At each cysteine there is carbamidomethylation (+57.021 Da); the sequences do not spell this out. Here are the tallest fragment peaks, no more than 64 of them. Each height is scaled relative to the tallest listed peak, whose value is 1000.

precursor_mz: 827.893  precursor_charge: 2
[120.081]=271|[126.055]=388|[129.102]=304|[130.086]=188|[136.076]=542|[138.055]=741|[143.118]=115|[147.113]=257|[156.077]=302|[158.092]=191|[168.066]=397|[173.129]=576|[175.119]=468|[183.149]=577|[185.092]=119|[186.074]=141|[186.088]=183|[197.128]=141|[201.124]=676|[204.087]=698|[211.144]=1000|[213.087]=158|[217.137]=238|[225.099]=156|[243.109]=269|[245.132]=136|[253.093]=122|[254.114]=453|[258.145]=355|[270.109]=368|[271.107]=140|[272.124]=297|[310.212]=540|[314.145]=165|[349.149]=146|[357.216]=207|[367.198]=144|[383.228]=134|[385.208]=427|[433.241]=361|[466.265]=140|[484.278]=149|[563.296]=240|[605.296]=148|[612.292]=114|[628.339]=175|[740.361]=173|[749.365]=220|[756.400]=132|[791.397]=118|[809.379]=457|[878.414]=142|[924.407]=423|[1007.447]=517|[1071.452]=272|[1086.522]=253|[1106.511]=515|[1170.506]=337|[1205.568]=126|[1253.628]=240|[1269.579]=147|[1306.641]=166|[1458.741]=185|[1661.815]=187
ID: NAYSLVEEGEPQYR
Conf.: confident
Mods: none
Share of listed intensity explained: 18%
Bond coverage: 8 of 13
Fragment annotation: 136.08 -> Imm-Y, 158.09 -> a(2), 175.12 -> y(1), 186.09 -> b(2), 349.15 -> b(3), 563.30 -> y(4), 749.37 -> y(6), 878.41 -> y(7), 1007.45 -> y(8), 1106.51 -> y(9), 1306.64 -> y(11)

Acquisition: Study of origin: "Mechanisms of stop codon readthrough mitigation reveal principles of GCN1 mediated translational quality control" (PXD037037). Organisms in this study: Caenorhabditis elegans and Homo sapiens. enzyme=trypsin. The peptide ions were fragmented by HCD; the mass spectrometer was Q Exactive HF.